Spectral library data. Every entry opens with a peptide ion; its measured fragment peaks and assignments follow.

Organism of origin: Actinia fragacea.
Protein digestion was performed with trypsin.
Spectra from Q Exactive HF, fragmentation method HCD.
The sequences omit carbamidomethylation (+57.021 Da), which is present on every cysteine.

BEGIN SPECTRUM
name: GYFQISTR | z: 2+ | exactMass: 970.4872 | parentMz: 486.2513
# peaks
(101.071, 8.2) = immonium Q
(102.055, 16.3)
(104.053, 7.9)
(110.071, 43.8)
(120.081, 100.0) = immonium F
(129.102, 15.8)
(130.086, 3.4)
(136.075, 51.6) = immonium Y
(147.112, 6.0)
(158.092, 4.1) = y1-NH3
(159.091, 3.6)
(165.102, 13.5)
(173.128, 5.4) = internal IS-CO
(175.118, 23.4) = y1
(181.097, 3.0)
(193.097, 69.5) = a2
(197.128, 5.9)
(199.180, 4.6)
(201.123, 3.7) = internal IS
(207.087, 3.1)
(209.956, 8.2)
(215.138, 6.5)
(221.091, 15.2) = b2
(231.097, 3.7)
(233.164, 4.3)
(239.150, 2.9)
(240.134, 7.6)
(241.081, 4.0)
(242.149, 3.6) = internal QI
(243.133, 2.9)
(244.165, 5.4)
(252.108, 3.0)
(253.165, 4.2)
(259.092, 3.0)
(259.107, 4.8)
(259.140, 3.5) = y2-NH3
(276.134, 27.5) = internal FQ
(276.166, 5.2) = y2
(293.668, 6.0) = y5-H2O²⁺
(346.171, 3.1) = y3-NH3
(353.216, 3.6)
(360.139, 3.5)
(363.197, 36.1) = y3
(368.159, 4.3) = b3
(369.175, 3.4)
(452.212, 3.7)
(471.287, 16.2)
(472.255, 2.9)
(476.281, 59.8) = y4
(514.203, 3.6)
(586.328, 4.5) = y5-H2O
(587.312, 17.7) = y5-NH3
(604.339, 45.6) = y5
(659.359, 6.3)
(659.857, 7.2)
(672.384, 9.1)
(679.391, 3.6)
(727.322, 5.1)
(734.378, 4.3) = y6-NH3
(745.332, 4.3)
(751.407, 55.7) = y6
(774.384, 3.5)
(840.409, 6.1)
(841.401, 3.9)
END SPECTRUM
Conf.: 0.99

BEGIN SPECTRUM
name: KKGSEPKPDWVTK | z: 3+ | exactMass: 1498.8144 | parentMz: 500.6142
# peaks
(101.072, 4.6)
(101.108, 4.8) = a1
(102.056, 6.5) = immonium E
(104.054, 3.5)
(110.072, 16.3)
(115.087, 8.4)
(120.081, 13.5)
(129.103, 100.0) = b2²⁺
(130.066, 4.0)
(130.087, 14.0) = y1-NH3
(141.066, 7.0)
(147.113, 21.6) = y1
(159.092, 5.5) = immonium W
(169.061, 8.1)
(175.119, 4.7)
(181.097, 5.4)
(186.088, 8.0)
(199.108, 6.6) = internal EP-CO
(208.109, 5.7)
(209.092, 5.3) = internal EP-H2O
(213.087, 6.7) = internal PD
(226.119, 6.1)
(226.155, 27.9) = internal PK
(227.103, 5.5) = internal EP
(230.150, 5.4) = y2-H2O
(234.124, 4.8)
(248.161, 21.3) = y2
(253.130, 4.3)
(257.198, 5.1) = b2
(347.229, 3.9) = y3
(373.198, 13.5) = y6²⁺
(399.167, 10.8) = internal PDW
(402.199, 4.2) = internal KGSE
(433.220, 4.3)
(435.241, 3.5)
(444.221, 3.6)
(470.240, 4.0)
(485.772, 10.7) = y8²⁺
(494.938, 7.3) = prec-NH3³⁺
(498.236, 5.8) = internal PDWV
(512.285, 5.4) = b5-H2O
(513.265, 4.9) = b5-NH3
(517.731, 5.9)
(530.294, 17.4) = b5
(533.309, 11.9) = y4
(575.260, 4.0)
(577.306, 4.1) = b10²⁺
(595.297, 5.4)
(613.336, 3.7)
(622.320, 13.2) = y11²⁺
(627.346, 7.2) = b6
(648.337, 5.3) = y5
(677.362, 3.5) = b12²⁺
(684.375, 3.6)
(686.367, 16.6) = y12²⁺
(693.323, 3.9)
(694.328, 4.0)
(712.356, 4.0)
(745.388, 51.9) = y6
(752.903, 4.6)
(755.441, 4.2) = b7
(923.411, 6.4)
(924.415, 7.0)
(970.535, 6.4) = y8
END SPECTRUM
Conf.: 0.99

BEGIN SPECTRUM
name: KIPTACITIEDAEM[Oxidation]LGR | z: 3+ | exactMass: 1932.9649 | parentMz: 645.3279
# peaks
(101.071, 12.4)
(102.055, 13.1) = immonium E
(104.053, 11.7) = immonium M
(120.081, 23.4)
(129.102, 70.1)
(130.050, 18.5)
(136.075, 19.5)
(147.076, 25.0)
(147.112, 15.6)
(155.117, 12.3)
(158.092, 12.8) = y1-NH3
(161.583, 18.1)
(171.112, 11.7)
(173.128, 14.7)
(175.118, 53.8) = y1
(177.102, 13.1)
(183.112, 21.0)
(187.143, 16.1)
(200.139, 69.7)
(201.123, 39.7)
(211.101, 16.3)
(215.138, 13.1)
(228.134, 25.6)
(229.118, 10.4)
(232.139, 14.7) = y2
(243.133, 24.8)
(244.165, 22.2)
(245.076, 12.4)
(260.160, 18.0)
(271.176, 11.1)
(288.202, 74.8)
(314.170, 23.9)
(314.205, 13.6)
(345.223, 13.0) = y3
(359.155, 20.5)
(434.239, 13.9) = b8-H2O²⁺
(443.247, 15.5) = b8²⁺
(472.240, 11.9)
(492.255, 12.9) = y4
(496.275, 10.7)
(502.214, 14.0)
(548.284, 21.5)
(621.299, 15.2) = y5
(628.338, 24.9) = y6-CH4SO
(661.362, 10.9)
(663.310, 39.1)
(686.371, 9.8)
(692.337, 20.2) = y6
(743.363, 20.1) = y7-CH4SO
(762.379, 16.7)
(803.454, 12.9)
(807.363, 28.1) = y7
(853.416, 84.0)
(853.917, 100.0)
(867.471, 13.0) = b8-H2O
(872.407, 21.2) = y8-CH4SO
(885.485, 17.8) = b8
(892.423, 12.0)
(914.518, 13.0)
(915.444, 13.9)
(936.404, 19.2) = y8
(939.441, 21.4)
(1031.424, 11.9)
(1049.489, 11.8) = y9
END SPECTRUM
Conf.: 0.99

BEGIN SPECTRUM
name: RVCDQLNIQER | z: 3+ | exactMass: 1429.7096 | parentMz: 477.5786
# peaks
(101.072, 26.0) = immonium Q
(102.056, 11.4) = immonium E
(104.053, 5.5)
(105.066, 7.3)
(110.072, 23.4)
(112.087, 9.8) = immonium R-NH3
(120.081, 32.8)
(129.066, 8.0)
(129.103, 58.8)
(130.087, 10.1)
(133.044, 9.2) = immonium C(cam)
(136.076, 14.7)
(147.113, 15.7)
(158.093, 10.0) = y1-NH3
(173.129, 6.1)
(175.119, 53.1) = y1
(183.113, 8.9)
(187.145, 13.2)
(197.129, 21.6)
(199.072, 5.5)
(199.181, 5.9)
(200.140, 10.7) = internal LN-CO
(201.124, 9.0)
(216.098, 13.2) = internal DQ-CO
(218.150, 5.9)
(226.119, 5.4)
(228.135, 9.2) = internal LN
(244.093, 6.0) = internal DQ
(256.177, 18.8) = b2
(281.160, 9.4)
(304.162, 22.7) = y2
(355.178, 10.4)
(362.202, 7.7)
(414.209, 5.8) = y3-H2O
(415.194, 13.6) = y3-NH3
(416.208, 24.5) = b3
(432.221, 45.6) = y3
(438.714, 16.2)
(440.262, 6.0)
(458.273, 11.9)
(494.230, 13.0)
(503.244, 6.3) = a4
(531.235, 77.9) = b4
(545.305, 44.0) = y4
(546.258, 39.5)
(546.759, 43.9)
(548.262, 55.2)
(555.289, 13.0)
(571.359, 8.8)
(603.300, 8.6)
(631.300, 9.9) = a5
(641.283, 6.8) = b5-H2O
(642.323, 26.1) = y5-NH3
(659.292, 100.0) = b5
(659.348, 82.7) = y5
(670.318, 22.0)
(729.357, 5.6)
(744.383, 11.6) = a6
(755.411, 9.5) = y6-NH3
(772.372, 7.1) = b6
(772.443, 14.8)
(773.433, 6.4)
(858.429, 6.1) = a7
(886.420, 19.3) = b7
END SPECTRUM
Conf.: 0.99

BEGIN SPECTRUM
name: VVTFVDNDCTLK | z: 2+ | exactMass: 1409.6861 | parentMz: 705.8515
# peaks
(101.072, 5.2)
(102.056, 4.1)
(110.072, 3.8)
(120.081, 24.8) = immonium F
(129.103, 19.1) = y1-H2O
(130.066, 3.8)
(130.087, 5.8) = y1-NH3
(136.076, 5.7)
(147.113, 15.7) = y1
(159.092, 13.2)
(171.150, 100.0) = a2
(173.093, 5.9)
(173.129, 5.4) = internal VT-CO
(175.120, 8.5)
(187.087, 4.4)
(199.145, 63.6) = b2
(201.087, 9.3)
(201.124, 13.9) = internal VT
(219.150, 8.0) = internal FV-CO
(221.129, 60.7) = internal TF-CO
(229.119, 4.6)
(231.114, 5.0) = internal TF-H2O
(242.150, 4.9)
(247.145, 4.3) = internal FV
(249.124, 34.4) = internal TF
(255.150, 10.2)
(256.167, 3.7)
(260.197, 13.2) = y2
(272.176, 31.7)
(282.182, 21.1) = b3-H2O
(300.173, 3.9)
(300.192, 32.1) = b3
(303.178, 4.3)
(313.187, 4.7)
(330.182, 11.6) = internal VTF-H2O
(348.193, 15.9) = internal VTF
(361.245, 5.8) = y3
(401.256, 7.0)
(407.265, 5.8)
(419.266, 9.7) = a4
(429.251, 9.7) = b4-H2O
(447.260, 18.5) = b4
(464.229, 6.6)
(498.772, 4.5)
(521.276, 16.1) = y4
(592.281, 4.1)
(636.303, 7.5) = y5
(687.386, 3.8)
(688.374, 4.4)
(750.346, 20.6) = y6
(834.415, 5.8)
(865.372, 53.2) = y7
(908.434, 4.3)
(963.458, 7.4)
(964.441, 62.0) = y8
(986.458, 4.5)
(1023.458, 3.7)
(1064.502, 6.7)
(1109.487, 7.3)
(1110.489, 27.1)
(1111.504, 34.2) = y9
(1211.568, 3.7)
(1212.557, 46.4) = y10
(1223.569, 5.2)
END SPECTRUM
Conf.: 0.99

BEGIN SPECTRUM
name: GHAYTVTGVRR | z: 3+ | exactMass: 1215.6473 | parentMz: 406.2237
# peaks
(102.056, 4.5)
(104.053, 4.9)
(110.072, 24.6) = immonium H
(112.087, 6.0) = immonium R-NH3
(120.081, 2.6)
(122.072, 14.9)
(129.103, 21.0)
(130.087, 4.6)
(136.076, 22.8) = immonium Y
(147.113, 4.8)
(150.067, 12.0)
(159.077, 4.6) = internal TG
(166.062, 4.1)
(167.093, 37.9) = a2
(173.129, 6.4) = internal TV-CO
(175.119, 26.0) = y1
(178.061, 31.8)
(181.109, 2.8) = internal HA-CO
(195.088, 69.4) = b2
(201.124, 2.9) = internal TV
(207.113, 16.6) = internal AY-CO
(209.104, 4.6) = internal HA
(210.891, 3.2)
(226.119, 2.4)
(235.108, 10.2) = internal AY
(237.124, 2.8) = internal YT-CO
(240.135, 2.4)
(248.115, 4.2) = b3-H2O
(261.156, 2.9)
(265.119, 3.7) = internal YT
(266.125, 11.9) = b3
(269.107, 4.4)
(270.160, 3.0)
(294.684, 4.2) = y5²⁺
(318.145, 4.2) = internal AYT-H2O
(336.156, 7.3) = internal AYT
(344.217, 4.3) = y6²⁺
(379.869, 2.7)
(387.216, 16.5) = y10³⁺
(394.545, 37.2)
(394.741, 13.3) = y7²⁺
(432.258, 2.5)
(467.267, 3.7) = y8-H2O²⁺
(470.284, 8.6) = y4-NH3
(473.320, 2.3)
(476.273, 37.3) = y8²⁺
(487.311, 5.6) = y4
(488.766, 2.7)
(489.781, 3.8)
(502.785, 5.7) = y9-H2O²⁺
(511.791, 100.0) = y9²⁺
(532.272, 3.4)
(544.284, 3.2)
(571.331, 14.3) = y5-NH3
(588.358, 9.5) = y5
(614.362, 3.0)
(632.371, 2.6)
(650.315, 3.4)
(670.401, 7.0) = y6-NH3
(687.423, 4.2) = y6
(771.450, 8.2) = y7-NH3
(788.487, 4.2)
(848.450, 3.4)
(866.475, 6.6)
END SPECTRUM
Conf.: 0.99